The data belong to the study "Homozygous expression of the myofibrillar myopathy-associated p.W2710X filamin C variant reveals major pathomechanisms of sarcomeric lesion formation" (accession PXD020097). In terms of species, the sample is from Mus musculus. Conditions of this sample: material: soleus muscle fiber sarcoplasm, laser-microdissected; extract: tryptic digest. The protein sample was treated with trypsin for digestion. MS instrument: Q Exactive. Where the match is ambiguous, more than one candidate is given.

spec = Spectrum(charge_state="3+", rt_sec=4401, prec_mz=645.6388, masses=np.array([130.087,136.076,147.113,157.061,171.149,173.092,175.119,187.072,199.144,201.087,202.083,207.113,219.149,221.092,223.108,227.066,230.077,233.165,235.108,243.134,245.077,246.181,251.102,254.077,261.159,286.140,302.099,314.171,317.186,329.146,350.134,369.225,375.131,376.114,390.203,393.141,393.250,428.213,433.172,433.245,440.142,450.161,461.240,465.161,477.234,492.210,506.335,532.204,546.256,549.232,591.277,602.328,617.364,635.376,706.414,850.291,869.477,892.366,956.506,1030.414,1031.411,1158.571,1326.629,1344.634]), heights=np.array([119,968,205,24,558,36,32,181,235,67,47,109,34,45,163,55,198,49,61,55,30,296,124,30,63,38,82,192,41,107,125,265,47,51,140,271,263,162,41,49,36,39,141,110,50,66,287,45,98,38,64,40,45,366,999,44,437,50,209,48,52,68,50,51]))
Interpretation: VVNDYGEDSSYAELFVK (confident, 99%)
Modifications: none | Elemental formula: C87H127N19O31 | Share of listed intensity explained: 88% | Backbone bonds with an ion: 13 of 16 | Protein: Titin (Ttn, A2ASS6) | Species: Mus musculus | Precursor neutral mass: 1933.895 Da | Residues whose order the peaks leave open: N3-D4, G6-E7
Assignments:
130.087: y(1)-NH3
136.076: immonium Y
147.113: y(1)
171.149: a(2)
173.092: int. AE-CO
187.072: int. GE
199.144: b(2)
201.087: int. AE
202.083: int. ND-CO
207.113: int. YA-CO
221.092: int. YG
223.108: int. SY-CO
227.066: int. ED-H2O
230.077: int. ND
233.165: int. LF-CO
235.108: int. YA
243.134: int. EL
245.077: int. ED
246.181: y(2)
251.102: int. SY
261.159: int. LF
302.099: int. GED
314.171: int. AEL
329.146: int. VND
350.134: int. YGE
390.203: int. ELF
393.141: int. NDY
393.250: y(3)
428.213: b(4)
450.161: int. NDYG
461.240: int. AELF
465.161: int. DYGE
477.234: int. YAEL
492.210: int. VNDY
506.335: y(4)
591.277: b(5)
617.364: y(5)-H2O
635.376: y(5)
706.414: y(6)
869.477: y(7)
892.366: b(8)
956.506: y(8)
1158.571: y(10)
1326.629: y(12)-H2O
1344.634: y(12)